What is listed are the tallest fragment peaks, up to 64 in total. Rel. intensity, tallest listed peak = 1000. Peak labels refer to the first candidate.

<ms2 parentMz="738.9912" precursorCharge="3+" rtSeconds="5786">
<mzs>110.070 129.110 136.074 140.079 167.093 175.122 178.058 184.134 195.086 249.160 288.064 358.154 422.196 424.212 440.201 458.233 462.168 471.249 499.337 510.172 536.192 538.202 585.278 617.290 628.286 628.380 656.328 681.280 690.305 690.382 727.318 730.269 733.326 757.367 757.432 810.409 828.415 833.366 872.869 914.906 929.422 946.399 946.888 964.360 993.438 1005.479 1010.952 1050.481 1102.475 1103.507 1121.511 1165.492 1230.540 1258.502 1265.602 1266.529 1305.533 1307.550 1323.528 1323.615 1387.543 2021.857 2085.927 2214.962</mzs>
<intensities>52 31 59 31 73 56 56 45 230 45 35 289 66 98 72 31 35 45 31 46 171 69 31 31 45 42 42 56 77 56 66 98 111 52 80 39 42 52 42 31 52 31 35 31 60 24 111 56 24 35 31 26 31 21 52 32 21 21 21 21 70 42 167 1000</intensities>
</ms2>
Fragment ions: 175.122 (y1 +R) | 1387.543 (y9) | 872.869 (y13++) | 929.422 (y14++ +L) | 1010.952 (y15++ +Y) | 195.086 (b2 +GH) | 358.154 (b3 +Y) | 585.278 (b5 +LN) | 656.328 (b6 +A) | 757.367 (b7 +T) | 828.415 (b8 +A) | 499.337 (y4-CH4SO) | 628.380 (y5-CH4SO) | 810.409 (b8-H2O) | 167.093 (a2) | 733.326 (p-NH3+++) | 2214.962 (p) | 110.070 (immonium H) | 136.074 (immonium Y)
Call: GHYLNATAGTC[+305.0682]EEM[+15.9949]IKR
How sure: 0.40
Other contenders: GHYLNATAGTC[+305.0682]EEM[+15.9949]LKR [0.40]

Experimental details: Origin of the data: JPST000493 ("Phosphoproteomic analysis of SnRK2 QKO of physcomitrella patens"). Recorded for this sample: organism: Physcomitrella patens. The digestion used trypsin. Instrument | TripleTOF 5600.